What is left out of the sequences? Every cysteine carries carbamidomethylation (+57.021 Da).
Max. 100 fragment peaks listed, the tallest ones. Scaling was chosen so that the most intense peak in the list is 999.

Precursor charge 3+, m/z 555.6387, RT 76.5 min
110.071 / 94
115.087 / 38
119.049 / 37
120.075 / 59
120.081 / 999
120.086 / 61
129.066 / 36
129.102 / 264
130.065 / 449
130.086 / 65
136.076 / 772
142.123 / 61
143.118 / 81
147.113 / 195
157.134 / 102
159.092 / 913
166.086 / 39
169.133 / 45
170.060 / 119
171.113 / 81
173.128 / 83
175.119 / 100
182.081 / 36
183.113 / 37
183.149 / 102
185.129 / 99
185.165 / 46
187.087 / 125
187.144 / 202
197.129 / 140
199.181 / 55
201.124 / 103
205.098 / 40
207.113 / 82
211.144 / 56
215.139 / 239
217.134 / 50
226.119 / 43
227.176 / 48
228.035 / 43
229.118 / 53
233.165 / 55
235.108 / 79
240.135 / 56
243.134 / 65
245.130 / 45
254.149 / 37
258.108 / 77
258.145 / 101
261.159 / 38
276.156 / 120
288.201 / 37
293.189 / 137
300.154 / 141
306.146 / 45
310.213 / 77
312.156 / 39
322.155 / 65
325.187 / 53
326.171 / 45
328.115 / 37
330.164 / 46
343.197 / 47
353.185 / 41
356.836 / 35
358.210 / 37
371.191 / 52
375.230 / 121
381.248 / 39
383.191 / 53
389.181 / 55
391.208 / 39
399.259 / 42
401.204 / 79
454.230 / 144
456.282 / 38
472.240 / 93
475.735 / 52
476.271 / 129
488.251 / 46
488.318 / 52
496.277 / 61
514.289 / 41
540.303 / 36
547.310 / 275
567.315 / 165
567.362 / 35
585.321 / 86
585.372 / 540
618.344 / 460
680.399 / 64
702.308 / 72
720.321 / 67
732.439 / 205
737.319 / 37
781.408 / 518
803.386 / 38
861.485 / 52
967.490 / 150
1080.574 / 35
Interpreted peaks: {"y1 +K": 147.113, "y2 +E": 276.156, "y4 +TV": 476.271, "y5 +A": 547.310, "y6 +A": 618.344, "y7 +Y": 781.408, "y7^2": 391.208, "y8 +W": 967.490, "y9 +L": 1080.574, "b2 +LT": 215.139, "b4 +LA": 399.259, "b5 +D": 514.289, "b6 +A": 585.321, "y1-18": 129.102, "y1-17": 130.086, "y2-18": 258.145, "y8-17^2": 475.735, "b2-18": 197.129, "b3-18": 310.213, "b4-18": 381.248, "b5-18": 496.277, "b6-18": 567.315, "b7-18": 680.399, "a2": 187.144, "int. LA-28": 157.134, "int. TV-28": 173.128, "int. TV-18": 183.113, "int. LA": 185.129, "int. TV": 201.124, "int. YA-28": 207.113, "int. VE": 229.118, "int. YA": 235.108, "int. ADA": 258.108, "int. LAD": 300.154, "int. YAA": 306.146, "int. TVE-18": 312.156, "int. TVE": 330.164, "int. AATV": 343.197, "int. LADA": 371.191, "int. TLAD": 401.204, "imm Y": 136.076, "imm W": 159.092}
Call: LTLADALWYAATVEK (90%)
Calculated monoisotopic mass: 1663.8821 Da
Explained intensity: 54%
Cleavages seen: 11 of 14
Measured neutral mass: 1663.894 Da
Order not fixed by the main ion series: L1-T2, L3-A4, T12-V13

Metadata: Proteolysis was carried out with trypsin. The mass spectrometer used was Orbitrap Exploris 480, with HCD as the fragmentation method.